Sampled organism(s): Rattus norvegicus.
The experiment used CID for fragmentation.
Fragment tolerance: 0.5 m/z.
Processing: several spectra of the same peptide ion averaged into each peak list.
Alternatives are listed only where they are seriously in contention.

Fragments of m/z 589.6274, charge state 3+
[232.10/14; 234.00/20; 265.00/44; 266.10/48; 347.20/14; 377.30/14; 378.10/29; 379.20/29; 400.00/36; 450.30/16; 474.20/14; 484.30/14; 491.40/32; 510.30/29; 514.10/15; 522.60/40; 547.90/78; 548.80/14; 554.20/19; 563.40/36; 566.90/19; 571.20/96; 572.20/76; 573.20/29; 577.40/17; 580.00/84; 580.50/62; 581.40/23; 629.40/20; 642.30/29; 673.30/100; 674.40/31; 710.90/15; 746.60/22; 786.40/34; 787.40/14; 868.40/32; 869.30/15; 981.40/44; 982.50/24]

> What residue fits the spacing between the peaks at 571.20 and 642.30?
Delta = 71.10; match: alanine (A) (residue mass 71.04).

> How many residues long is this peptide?
The peptide has 14 residues.

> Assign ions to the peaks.
347.20 y3 +AEK | 510.30 y4 +Y | 673.30 y5 +Y | 786.40 y6 +L | 450.30 y7^2+ +L | 563.40 y9^2+ +PE | 571.20 b4 | 642.30 b5 +A | 868.40 b7 +PE | 981.40 b8 +L | 491.40 b8^2+ | 547.90 b9^2+ +L | 629.40 b10^2+ +Y | 710.90 b11^2+ +Y | 746.60 b12^2+ +A | 554.20 b4-NH3 or y9-H2O^2+ | 674.40 y5 isotope | 787.40 y6 isotope | 869.30 b7 isotope | 982.50 b8 isotope

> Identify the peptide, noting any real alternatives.
PYFYAPELLYYAEK [99%]

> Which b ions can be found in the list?
b4, b5, b7, b8, b9, b10, b11 and b12.